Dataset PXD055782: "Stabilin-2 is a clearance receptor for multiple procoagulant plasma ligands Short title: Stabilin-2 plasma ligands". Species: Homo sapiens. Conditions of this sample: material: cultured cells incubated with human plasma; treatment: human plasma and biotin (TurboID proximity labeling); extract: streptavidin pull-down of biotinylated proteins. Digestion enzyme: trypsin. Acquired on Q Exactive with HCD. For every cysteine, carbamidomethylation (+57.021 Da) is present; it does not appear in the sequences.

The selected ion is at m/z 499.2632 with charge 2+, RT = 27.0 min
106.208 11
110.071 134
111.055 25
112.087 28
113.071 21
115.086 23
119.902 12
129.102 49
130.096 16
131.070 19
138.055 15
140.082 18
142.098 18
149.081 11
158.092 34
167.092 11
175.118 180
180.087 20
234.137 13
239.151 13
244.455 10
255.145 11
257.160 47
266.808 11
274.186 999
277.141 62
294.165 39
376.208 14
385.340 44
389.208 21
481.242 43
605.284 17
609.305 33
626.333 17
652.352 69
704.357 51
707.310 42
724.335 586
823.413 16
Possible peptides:
1) HRVSEDVR (very high)
PTMs: none
Monoisotopic mass: 996.5101 Da
Error: +1.8 ppm
Intensity explained: 82%
Bond coverage: 5 of 7
Taxon: Homo sapiens
Measured neutral mass: 996.512 Da
Order not shown by the fragments: H1-R2, S4-E5
Fragment matches:
106.208 11 ?
110.071 134 immonium H
111.055 25 ?
112.087 28 immonium R-NH3
113.071 21 ?
115.086 23 ?
119.902 12 ?
129.102 49 ?
130.096 16 ?
131.070 19 ?
138.055 15 ?
140.082 18 ?
142.098 18 ?
149.081 11 ?
158.092 34 y1-NH3
167.092 11 ?
175.118 180 y1
180.087 20 ?
234.137 13 ?
239.151 13 ?
244.455 10 ?
255.145 11 ?
257.160 47 y2-NH3
266.808 11 ?
274.186 999 y2
277.141 62 b2-NH3
294.165 39 b2
376.208 14 b3-NH3
385.340 44 ?
389.208 21 y3
481.242 43 ?
605.284 17 y5
609.305 33 b5
626.333 17 ?
652.352 69 ?
704.357 51 y6
707.310 42 b6-NH3
724.335 586 b6
823.413 16 b7